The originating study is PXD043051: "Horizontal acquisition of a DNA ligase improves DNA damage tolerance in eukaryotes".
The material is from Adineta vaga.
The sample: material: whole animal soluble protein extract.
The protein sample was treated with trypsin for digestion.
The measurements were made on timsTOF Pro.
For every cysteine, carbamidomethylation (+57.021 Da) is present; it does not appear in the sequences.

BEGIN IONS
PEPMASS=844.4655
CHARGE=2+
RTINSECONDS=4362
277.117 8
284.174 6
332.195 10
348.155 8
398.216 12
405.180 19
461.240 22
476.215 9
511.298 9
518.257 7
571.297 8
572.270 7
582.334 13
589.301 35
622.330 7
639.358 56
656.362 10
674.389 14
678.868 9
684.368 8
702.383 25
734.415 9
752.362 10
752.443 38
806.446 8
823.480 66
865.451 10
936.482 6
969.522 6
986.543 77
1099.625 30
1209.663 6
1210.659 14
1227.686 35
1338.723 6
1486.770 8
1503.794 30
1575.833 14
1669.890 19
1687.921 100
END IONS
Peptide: LAFEQLYALGALNHK, 99%
PTMs: none
Error: +4.2 ppm
Cleavages seen: 12 of 14
Neutral mass: 1686.916 Da
Residues the ladder does not order: L1-A2, H14-K15
Ion assignments: 284.174 = y2, 398.216 = y3, 511.298 = y4, 582.334 = y5, 639.358 = y6, 752.443 = y7, 823.480 = y8, 986.543 = y9, 1099.625 = y10, 1227.686 = y11, 678.868 = y12(2+), 1503.794 = y13, 332.195 = b3, 461.240 = b4, 589.301 = b5, 702.383 = b6, 865.451 = b7, 936.482 = b8, 622.330 = y6-NH3, 806.446 = y8-NH3, 969.522 = y9-NH3, 1210.659 = y11-NH3, 1338.723 = y12-H2O, 1486.770 = y13-NH3, 572.270 = b5-NH3, 684.368 = b6-H2O, 674.389 = a6, 1687.921 = parent, 277.117 = int. FE, 348.155 = int. AFE, 405.180 = int. FEQ, 476.215 = int. AFEQ